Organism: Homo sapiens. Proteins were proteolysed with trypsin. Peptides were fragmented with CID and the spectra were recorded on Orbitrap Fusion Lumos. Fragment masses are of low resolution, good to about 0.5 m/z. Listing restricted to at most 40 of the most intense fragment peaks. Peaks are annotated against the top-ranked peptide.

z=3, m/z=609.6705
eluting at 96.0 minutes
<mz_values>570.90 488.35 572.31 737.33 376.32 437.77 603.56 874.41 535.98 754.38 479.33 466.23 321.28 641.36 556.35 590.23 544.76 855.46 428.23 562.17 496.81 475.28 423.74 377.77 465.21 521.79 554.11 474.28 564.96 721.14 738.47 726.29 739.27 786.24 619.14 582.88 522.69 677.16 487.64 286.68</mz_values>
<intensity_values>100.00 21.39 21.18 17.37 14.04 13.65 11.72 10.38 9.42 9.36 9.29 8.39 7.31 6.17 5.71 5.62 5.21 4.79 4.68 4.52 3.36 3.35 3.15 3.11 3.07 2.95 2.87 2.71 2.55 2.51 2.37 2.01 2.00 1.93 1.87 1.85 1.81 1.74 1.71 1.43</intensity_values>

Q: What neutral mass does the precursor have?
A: Neutral mass = 3 × (m/z − 1.00728) = 1825.990 Da.

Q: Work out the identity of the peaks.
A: 376.32: y1, 475.28: y2, 572.31: y3, 590.23: b3, 737.33: b4, 874.41: b5, 437.77: b5 2+, 488.35: b6 2+, 544.76: b7 2+, 726.29: b10 2+, 641.36: y4-H3PO4, 321.28: y4-H3PO4 2+, 754.38: y5-H3PO4, 377.77: y5-H3PO4 2+, 855.46: y6-H3PO4, 428.23: y6-H3PO4 2+, 496.81: y7-H3PO4 2+, 474.28: b2-NH3, 479.33: b6-H2O 2+, 535.98: b7-H2O 2+, 603.56: precursor-H2O 3+, 738.47: b4 isotope

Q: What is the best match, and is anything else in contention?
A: (+229.16)-NFVFHTLS(+79.97)PVK(+229.16) (99%)

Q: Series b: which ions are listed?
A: b3, b4, b5, b6, b7 and b10.

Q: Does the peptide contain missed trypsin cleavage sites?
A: Missed sites: 0.

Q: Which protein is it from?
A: Claspin (CLSPN, Q9HAW4), residues 1282 to 1292.

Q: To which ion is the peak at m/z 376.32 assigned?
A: The signal at m/z 376.32 is annotated y1: the last residue (K), charge 1+.